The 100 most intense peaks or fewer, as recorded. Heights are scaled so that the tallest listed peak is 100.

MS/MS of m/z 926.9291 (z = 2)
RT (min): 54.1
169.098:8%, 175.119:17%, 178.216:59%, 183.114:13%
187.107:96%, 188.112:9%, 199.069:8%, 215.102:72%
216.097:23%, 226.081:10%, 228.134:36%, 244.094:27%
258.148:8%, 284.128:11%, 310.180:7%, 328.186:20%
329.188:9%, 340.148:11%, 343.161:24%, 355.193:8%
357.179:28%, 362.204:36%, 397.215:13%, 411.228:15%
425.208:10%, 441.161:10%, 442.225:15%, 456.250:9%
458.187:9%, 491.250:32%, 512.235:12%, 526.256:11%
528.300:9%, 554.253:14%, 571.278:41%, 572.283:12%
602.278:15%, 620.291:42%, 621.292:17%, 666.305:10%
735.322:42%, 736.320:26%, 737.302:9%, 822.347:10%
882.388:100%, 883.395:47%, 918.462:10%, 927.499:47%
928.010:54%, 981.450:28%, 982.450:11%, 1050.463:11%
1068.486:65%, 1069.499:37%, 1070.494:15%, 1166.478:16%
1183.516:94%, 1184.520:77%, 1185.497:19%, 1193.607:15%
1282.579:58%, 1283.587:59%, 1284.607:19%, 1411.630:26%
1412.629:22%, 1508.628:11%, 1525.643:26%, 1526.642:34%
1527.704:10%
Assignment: N(+0.98)VLNEVDSIFDEDSQK (0.95)
Mods: deamidation on N1
Formula: C78H121N19O33
Mass error: +3.4 ppm
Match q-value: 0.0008
From protein: Uncharacterized protein (I4F81_002466, A0ACC3BQH7)
Protein positions: 96-111
Measured neutral mass: 1851.844 Da
Residues whose order the peaks leave open: N1-V2, I9-D13, S14-K16
Explained peaks: 362.204 is y3, 981.450 is y8, 1068.486 is y9, 1183.516 is y10, 1282.579 is y11, 1411.630 is y12, 1525.643 is y13, 215.102 is b2, 328.186 is b3, 442.225 is b4, 571.278 is b5, 258.148 is y2-NH3, 1050.463 is y9-H2O, 1166.478 is y10-NH3, 1508.628 is y13-NH3, 310.180 is b3-H2O, 425.208 is b4-NH3, 554.253 is b5-NH3, 187.107 is a2, 216.097 is internal SQ, 226.081 is internal NE-H2O, 228.134 is internal LN, 244.094 is internal NE, 343.161 is internal NEV, 357.179 is internal LNE, 458.187 is internal NEVD, 188.112 is a2 isotope, 329.188 is b3 isotope, 572.283 is b5 isotope, 982.450 is y8 isotope, 1069.499 is y9 isotope, 1070.494 is y9 2nd isotope, 1184.520 is y10 isotope, 1283.587 is y11 isotope, 1412.629 is y12 isotope, 1526.642 is y13 isotope

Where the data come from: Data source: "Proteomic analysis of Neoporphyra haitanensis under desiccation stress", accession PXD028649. The sample analysed here came from Pyropia haitanensis. The study asks how the intertidal red alga Neoporphyra haitanensis responds at the protein level to desiccation and rehydration cycling. Thalli were air-dried to set relative water contents and then rehydrated. These runs compare fully hydrated thalli with thalli dried to 5% relative water content, using label-free proteomics. The sample: material: thalli; treatment: desiccation to 5% relative water content. The peptides result from digestion with trypsin. MS/MS on Orbitrap Fusion Lumos, fragmentation by HCD.